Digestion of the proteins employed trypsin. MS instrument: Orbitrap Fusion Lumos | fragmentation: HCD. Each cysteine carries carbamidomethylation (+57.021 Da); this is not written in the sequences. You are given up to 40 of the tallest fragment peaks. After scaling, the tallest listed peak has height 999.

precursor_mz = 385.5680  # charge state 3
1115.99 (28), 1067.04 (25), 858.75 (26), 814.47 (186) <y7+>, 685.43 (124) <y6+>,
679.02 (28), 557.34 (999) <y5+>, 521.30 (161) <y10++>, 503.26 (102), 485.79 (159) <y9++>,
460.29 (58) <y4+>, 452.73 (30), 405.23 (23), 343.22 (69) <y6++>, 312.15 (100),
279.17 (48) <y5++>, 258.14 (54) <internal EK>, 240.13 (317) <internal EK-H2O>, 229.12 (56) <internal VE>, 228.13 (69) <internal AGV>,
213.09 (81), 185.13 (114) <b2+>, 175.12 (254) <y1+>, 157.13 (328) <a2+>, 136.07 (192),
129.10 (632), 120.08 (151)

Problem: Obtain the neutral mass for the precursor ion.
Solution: Applying (m/z − 1.00728) × 3 yields 1153.682 Da.

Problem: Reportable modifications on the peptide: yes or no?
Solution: Negative.

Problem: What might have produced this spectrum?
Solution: LAGVEKPTALR
Estimated probability: 0.99